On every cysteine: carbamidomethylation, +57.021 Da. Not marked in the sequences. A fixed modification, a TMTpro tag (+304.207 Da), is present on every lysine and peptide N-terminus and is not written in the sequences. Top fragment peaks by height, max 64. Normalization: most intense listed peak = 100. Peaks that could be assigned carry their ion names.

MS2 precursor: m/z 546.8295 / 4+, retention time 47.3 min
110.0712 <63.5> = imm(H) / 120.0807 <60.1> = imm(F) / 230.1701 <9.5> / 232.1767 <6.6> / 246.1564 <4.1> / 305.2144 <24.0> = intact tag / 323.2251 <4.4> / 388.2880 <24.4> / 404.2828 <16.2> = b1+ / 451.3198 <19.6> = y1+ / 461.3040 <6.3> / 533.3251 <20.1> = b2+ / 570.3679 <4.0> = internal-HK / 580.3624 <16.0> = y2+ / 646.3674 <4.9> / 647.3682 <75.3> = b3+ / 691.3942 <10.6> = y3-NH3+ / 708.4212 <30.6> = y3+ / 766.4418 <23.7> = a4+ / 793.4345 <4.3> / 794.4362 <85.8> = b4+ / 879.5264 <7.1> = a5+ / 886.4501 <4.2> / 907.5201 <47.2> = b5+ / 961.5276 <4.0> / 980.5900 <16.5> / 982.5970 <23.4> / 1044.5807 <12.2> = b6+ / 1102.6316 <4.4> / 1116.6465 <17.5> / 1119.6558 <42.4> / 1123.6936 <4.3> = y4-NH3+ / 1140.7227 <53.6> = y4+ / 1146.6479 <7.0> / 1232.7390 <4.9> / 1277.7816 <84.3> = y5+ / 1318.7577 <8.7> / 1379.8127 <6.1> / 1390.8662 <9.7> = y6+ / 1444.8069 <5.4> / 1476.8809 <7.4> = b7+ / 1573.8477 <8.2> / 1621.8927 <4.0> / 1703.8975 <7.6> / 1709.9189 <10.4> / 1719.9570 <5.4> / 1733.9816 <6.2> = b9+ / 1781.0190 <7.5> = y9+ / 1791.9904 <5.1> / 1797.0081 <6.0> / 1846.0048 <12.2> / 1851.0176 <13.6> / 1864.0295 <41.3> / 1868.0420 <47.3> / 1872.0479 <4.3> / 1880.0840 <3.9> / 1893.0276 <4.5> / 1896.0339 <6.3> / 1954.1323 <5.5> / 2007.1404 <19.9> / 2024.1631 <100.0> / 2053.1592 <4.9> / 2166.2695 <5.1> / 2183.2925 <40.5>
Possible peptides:
  VENFIHKQEK (very high)
Modified residues: only the fixed ones; Chemical formula: C81[13C]21H165N19[15N]6O26; Explained intensity: 55%; Bonds covered: 9 of 9; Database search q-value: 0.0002; Protein: Phosphatidylinositol transfer protein alpha isoform (Pitpna, P16446); Protein positions: 210-219; Observed mass: 2183.289 Da

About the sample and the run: Species: Rattus norvegicus. Digestion enzyme: trypsin. The experiment used Q Exactive HF as its mass spectrometer.